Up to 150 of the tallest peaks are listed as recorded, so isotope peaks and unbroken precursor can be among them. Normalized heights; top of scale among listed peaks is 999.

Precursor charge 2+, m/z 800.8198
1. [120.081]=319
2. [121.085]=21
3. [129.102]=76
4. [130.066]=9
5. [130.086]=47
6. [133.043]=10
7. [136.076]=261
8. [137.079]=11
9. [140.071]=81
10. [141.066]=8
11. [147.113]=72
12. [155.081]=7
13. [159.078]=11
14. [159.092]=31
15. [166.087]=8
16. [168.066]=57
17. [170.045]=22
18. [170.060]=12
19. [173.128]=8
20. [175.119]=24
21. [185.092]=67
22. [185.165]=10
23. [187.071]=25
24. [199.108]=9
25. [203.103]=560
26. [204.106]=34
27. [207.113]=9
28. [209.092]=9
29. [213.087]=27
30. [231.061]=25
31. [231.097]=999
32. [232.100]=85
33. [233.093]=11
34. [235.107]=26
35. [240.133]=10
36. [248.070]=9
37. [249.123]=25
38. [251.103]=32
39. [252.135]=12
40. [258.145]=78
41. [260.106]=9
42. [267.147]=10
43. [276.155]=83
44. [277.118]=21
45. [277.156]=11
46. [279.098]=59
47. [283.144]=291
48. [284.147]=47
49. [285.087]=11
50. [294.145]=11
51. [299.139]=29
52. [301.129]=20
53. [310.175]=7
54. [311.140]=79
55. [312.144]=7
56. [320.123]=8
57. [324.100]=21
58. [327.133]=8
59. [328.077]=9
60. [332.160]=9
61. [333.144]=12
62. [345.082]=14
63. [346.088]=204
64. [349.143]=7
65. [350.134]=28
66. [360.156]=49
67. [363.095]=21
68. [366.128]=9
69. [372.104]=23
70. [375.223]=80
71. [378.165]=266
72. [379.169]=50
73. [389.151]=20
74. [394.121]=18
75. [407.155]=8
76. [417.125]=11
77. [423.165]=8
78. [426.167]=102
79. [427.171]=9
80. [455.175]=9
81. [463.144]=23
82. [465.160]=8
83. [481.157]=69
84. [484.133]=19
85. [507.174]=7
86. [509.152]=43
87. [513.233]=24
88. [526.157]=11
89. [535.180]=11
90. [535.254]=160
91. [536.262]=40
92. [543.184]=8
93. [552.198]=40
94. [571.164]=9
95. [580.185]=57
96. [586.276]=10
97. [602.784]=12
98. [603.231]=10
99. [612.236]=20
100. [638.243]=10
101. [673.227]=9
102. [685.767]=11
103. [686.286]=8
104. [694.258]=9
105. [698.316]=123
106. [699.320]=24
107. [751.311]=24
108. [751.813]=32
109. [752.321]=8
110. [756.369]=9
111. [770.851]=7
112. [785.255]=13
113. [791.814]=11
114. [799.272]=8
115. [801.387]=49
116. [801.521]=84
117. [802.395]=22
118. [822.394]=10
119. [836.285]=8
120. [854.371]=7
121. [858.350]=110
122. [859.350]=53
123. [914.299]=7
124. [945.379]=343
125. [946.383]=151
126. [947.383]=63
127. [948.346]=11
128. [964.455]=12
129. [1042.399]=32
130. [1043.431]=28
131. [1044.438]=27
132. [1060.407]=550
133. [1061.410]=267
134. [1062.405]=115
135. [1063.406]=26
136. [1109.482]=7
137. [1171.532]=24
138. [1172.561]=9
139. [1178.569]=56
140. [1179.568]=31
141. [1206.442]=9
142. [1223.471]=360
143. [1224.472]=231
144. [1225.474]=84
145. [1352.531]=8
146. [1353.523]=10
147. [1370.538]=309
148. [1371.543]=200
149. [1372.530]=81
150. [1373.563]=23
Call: TEFYDSC(cam)YC(cam)VEK (prob. 99%)
Matched intensity: 79%
Bonds covered: 10 of 11
Protein: Arginine--tRNA ligase, cytoplasmic (RARS1, P54136)
Residues: 609-620
Protein's organism: Homo sapiens
Marked peaks: y1 = 147.113; y2 = 276.155; y3 = 375.223; y4 = 535.254; y5 = 698.316; y6 = 858.350; y7 = 945.379; y8 = 1060.407; y9 = 1223.471; y9^2 = 612.236; y10 = 1370.538; y10^2 = 685.767; b2 = 231.097; b3 = 378.165; y1-H2O = 129.102; y1-NH3 = 130.086; y2-H2O = 258.145; y8-H2O = 1042.399; y9-NH3 = 1206.442; y9-H2O^2 = 603.231; y10-H2O = 1352.531; y10-NH3 = 1353.523; b2-H2O = 213.087; b3-H2O = 360.156; b5-H2O = 638.243; a2 = 203.103; parent-H2O^2 = 791.814; internal SC(cam) = 248.070; internal EF-CO = 249.123; internal YD-CO = 251.103; internal C(cam)V = 260.106; internal EF = 277.118; internal YD = 279.098; internal FY-CO = 283.144; internal FY = 311.140; internal C(cam)Y = 324.100; internal DSC(cam) = 363.095; internal YDS = 366.128; internal C(cam)VE = 389.151; internal FYD = 426.167; internal C(cam)YC(cam) = 484.133; internal YDSC(cam) = 526.157; internal SC(cam)YC(cam) = 571.164; imm. F = 120.081; imm. C(cam) = 133.043; imm. Y = 136.076; imm. F isotope = 121.085; imm. Y isotope = 137.079; a2 isotope = 204.106; b2 isotope = 232.100; y2 isotope = 277.156; internal FY-CO isotope = 284.147; internal FY isotope = 312.144; b3 isotope = 379.169; internal FYD isotope = 427.171; y4 isotope = 536.262; y5 isotope = 699.320; y6 isotope = 859.350; y7 isotope = 946.383; y7 2nd isotope = 947.383; y8 isotope = 1061.410; y8 2nd isotope = 1062.405; y8 3rd isotope = 1063.406; y9 isotope = 1224.472; y9 2nd isotope = 1225.474; y10 isotope = 1371.543

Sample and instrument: organism=Homo sapiens. Sample details: material: peripheral blood mononuclear cell nuclear extract; treatment: none (nuclear proteome); extract: nuclear extract, FASP digest; method: label-free, SAX fractionation; fraction: SAX pH 3. How were the ions fragmented? By HCD.